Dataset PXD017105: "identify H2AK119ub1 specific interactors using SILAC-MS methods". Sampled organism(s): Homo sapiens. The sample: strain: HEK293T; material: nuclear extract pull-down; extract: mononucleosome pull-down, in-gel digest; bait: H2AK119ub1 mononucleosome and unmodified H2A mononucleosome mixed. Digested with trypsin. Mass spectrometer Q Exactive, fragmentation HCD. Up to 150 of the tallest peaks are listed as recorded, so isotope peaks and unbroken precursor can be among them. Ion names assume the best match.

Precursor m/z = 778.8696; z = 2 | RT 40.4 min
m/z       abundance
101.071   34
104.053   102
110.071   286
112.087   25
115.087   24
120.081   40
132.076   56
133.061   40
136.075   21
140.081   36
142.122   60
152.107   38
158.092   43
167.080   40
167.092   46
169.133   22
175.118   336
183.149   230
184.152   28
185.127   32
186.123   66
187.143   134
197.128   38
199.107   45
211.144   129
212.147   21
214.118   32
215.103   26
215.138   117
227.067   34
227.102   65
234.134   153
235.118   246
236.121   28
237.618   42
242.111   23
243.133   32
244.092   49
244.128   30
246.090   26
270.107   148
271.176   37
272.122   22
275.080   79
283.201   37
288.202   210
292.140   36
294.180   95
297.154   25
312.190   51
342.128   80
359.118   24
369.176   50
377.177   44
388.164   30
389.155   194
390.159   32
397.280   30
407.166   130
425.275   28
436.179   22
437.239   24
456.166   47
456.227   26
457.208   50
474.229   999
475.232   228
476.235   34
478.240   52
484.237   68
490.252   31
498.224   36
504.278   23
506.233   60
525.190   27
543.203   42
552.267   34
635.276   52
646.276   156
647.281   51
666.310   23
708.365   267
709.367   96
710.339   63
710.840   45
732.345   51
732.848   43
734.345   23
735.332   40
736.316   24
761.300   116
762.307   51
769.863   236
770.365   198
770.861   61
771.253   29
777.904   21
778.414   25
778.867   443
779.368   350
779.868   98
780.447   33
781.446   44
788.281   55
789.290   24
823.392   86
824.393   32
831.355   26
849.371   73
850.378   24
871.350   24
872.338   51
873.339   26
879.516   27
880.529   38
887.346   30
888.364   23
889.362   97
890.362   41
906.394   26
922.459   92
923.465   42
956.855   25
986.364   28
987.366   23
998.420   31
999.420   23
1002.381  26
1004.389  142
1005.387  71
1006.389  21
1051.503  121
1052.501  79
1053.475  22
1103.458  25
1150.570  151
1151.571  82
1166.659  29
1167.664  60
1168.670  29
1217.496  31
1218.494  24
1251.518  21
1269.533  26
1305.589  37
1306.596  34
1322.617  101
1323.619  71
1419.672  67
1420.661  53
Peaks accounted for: y1 +R (175.12) | y2 +L (288.20) | y4 +SE (504.28) | y6 +GF (708.37) | y7 +D (823.39) | y8 +V (922.46) | y9 +E (1051.50) | y10 +V (1150.57) | y11 +D[Carbamidomethyl] (1322.62) | y12 +P (1419.67) | y12^2 (710.34) | b2 +HP (235.12) | b3 +D[Carbamidomethyl] (407.17) | b4 +V (506.23) | b5 +E (635.28) | b6 +V (734.35) | b7 +D (849.37) | b8 +G (906.39) | b11 +FSE (1269.53) | y1-17 (158.09) | y2-17 (271.18) | y11-17 (1305.59) | b3-18 (389.16) | b7-18 (831.36) | b11-18 (1251.52) | a4 (478.24) | precursor-18^2 (769.86) | precursor^2 (778.87) | int. VDG (272.12) | int. PD[Carbamidomethyl]V (369.18) | imm H (110.07) | imm R-17 (112.09) | imm F (120.08) | b2+i (236.12) | b3-18+i (390.16) | y6+i (709.37) | y12^2+i (710.84) | precursor-18^2+i (770.37) | precursor-18^2+2i (770.86) | precursor^2+i (779.37) | precursor^2+2i (779.87) | y7+i (824.39) | b7+i (850.38) | y8+i (923.47) | y9+i (1052.50) | y10+i (1151.57) | y11-17+i (1306.60) | y11+i (1323.62)
Putative peptide: HPD[Carbamidomethyl]VEVDGFSELR (fairly confident, 90%)
Chemical formula: C67H101N19O24
Monoisotopic mass: 1555.7267 Da
Matched intensity: 45%
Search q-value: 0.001
Order taken from the database: S10-E11